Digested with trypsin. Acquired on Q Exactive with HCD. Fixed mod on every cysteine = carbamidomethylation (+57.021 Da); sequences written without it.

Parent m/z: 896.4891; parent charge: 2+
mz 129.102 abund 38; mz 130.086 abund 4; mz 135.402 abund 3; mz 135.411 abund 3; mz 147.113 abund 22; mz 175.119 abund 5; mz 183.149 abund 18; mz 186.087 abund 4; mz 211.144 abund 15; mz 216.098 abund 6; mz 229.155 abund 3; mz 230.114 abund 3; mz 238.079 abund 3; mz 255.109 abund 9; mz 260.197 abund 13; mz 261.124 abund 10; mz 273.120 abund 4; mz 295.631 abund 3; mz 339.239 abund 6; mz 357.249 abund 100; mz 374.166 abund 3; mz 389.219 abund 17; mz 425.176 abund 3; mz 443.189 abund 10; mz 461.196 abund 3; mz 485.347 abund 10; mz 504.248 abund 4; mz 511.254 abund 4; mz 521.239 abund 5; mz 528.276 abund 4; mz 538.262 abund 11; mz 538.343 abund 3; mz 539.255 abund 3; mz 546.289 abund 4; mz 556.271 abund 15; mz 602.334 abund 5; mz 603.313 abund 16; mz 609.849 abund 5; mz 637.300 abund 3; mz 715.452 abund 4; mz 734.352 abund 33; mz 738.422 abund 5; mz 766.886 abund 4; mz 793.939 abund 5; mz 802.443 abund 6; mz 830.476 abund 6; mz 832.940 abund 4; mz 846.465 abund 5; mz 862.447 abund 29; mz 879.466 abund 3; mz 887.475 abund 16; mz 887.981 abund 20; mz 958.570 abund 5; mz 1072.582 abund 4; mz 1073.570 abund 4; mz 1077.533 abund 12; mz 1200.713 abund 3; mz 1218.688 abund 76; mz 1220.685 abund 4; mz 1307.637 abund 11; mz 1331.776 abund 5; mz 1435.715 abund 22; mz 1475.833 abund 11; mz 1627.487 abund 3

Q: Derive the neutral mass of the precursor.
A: 1790.964 Da, from (m/z − 1.00728) × 2.

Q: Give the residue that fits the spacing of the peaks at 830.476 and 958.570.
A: Taking the difference yields 128.094, in agreement with lysine (K), residue mass 128.095.

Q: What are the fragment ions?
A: [(147.113, "y1 +K"), (260.197, "y2 +L"), (357.249, "y3 +P"), (485.347, "y4 +K"), (715.452, "y6 +VM"), (830.476, "y7 +D"), (958.570, "y8 +K"), (1218.688, "y10 +PY"), (609.849, "y10++"), (1331.776, "y11 +L"), (1475.833, "y13 +GS"), (738.422, "y13++"), (802.443, "y14++ +Q"), (374.166, "b4"), (461.196, "b5 +S"), (1077.533, "b10"), (539.255, "b10++"), (1307.637, "b12 +VM"), (1435.715, "b13 +K"), (766.886, "b14++ +P"), (129.102, "y1-H2O"), (130.086, "y1-NH3"), (339.239, "y3-H2O"), (793.939, "y14-NH3++"), (443.189, "b5-H2O"), (556.271, "b6-H2O"), (887.475, "p-H2O++"), (887.981, "p-NH3++"), (183.149, "internal-LP-CO"), (186.087, "internal-QG"), (211.144, "internal-LP"), (216.098, "internal-SQ"), (255.109, "internal-SQG-H2O"), (261.124, "internal-PY"), (273.120, "internal-SQG"), (389.219, "internal-PYK"), (504.248, "internal-PYKD"), (603.313, "internal-PYKDV"), (734.352, "internal-PYKDVM")]

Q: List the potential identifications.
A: TSQGSLPYKDVMKPLK
Confidence in the match: 0.99